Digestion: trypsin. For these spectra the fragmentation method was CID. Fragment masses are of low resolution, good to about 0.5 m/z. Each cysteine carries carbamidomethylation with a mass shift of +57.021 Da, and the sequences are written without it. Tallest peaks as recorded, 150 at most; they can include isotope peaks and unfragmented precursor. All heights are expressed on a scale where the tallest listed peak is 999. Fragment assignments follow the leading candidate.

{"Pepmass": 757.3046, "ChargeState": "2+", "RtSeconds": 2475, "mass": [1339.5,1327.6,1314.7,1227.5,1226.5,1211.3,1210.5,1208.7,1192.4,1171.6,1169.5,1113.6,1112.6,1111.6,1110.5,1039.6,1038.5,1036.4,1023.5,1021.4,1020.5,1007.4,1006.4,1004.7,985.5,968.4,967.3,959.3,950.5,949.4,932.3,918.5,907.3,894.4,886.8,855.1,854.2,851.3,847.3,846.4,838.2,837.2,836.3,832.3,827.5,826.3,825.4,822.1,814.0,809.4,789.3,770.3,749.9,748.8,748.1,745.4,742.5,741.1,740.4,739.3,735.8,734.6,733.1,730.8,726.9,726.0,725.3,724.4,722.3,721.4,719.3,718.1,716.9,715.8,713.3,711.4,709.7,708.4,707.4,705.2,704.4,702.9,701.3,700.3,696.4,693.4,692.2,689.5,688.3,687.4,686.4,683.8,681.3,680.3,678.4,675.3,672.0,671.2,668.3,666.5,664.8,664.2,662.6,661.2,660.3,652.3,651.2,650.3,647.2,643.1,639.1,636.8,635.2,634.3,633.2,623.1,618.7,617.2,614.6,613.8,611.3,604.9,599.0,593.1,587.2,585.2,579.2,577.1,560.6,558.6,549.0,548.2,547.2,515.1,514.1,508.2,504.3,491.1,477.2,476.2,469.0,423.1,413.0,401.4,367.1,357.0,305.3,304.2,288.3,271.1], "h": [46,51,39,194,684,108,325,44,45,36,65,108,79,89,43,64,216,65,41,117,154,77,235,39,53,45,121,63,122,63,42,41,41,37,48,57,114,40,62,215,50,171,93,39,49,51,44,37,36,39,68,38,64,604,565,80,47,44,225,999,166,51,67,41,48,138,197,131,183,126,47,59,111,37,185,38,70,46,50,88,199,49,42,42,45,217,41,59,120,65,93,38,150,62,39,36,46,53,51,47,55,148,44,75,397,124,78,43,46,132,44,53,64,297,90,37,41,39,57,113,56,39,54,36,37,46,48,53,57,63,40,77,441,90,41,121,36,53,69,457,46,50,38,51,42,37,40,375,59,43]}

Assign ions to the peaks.
304.2: y2 +ER
476.2: y4 +GD
547.2: y5 +A
660.3: y6 +L
789.3: y7 +E
846.4: y8 +G
1006.4: y9 +C
1169.5: y10 +M[Dioxidation]
1226.5: y11 +G
613.8: y11^2
1327.6: y12 +T
664.2: y12^2
508.2: b4
668.3: b5 +C
725.3: b6 +G
854.2: b7 +E
967.3: b8 +L
1038.5: b9 +A
1210.5: b11 +GD
1339.5: b12 +E
836.3: b7-18
949.4: b8-18
1020.5: b9-18
748.1: precursor-18^2
477.2: y4+i
548.2: y5+i
661.2: y6+i
847.3: y8+i
855.1: b7+i
968.4: b8+i
1007.4: y9+i
1021.4: b9-18+i
1039.6: b9+i
1211.3: b11+i
1227.5: y11+i

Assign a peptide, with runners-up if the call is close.
WTGM[Dioxidation]CGELAGDER
Confidence: 90%
Also possible: -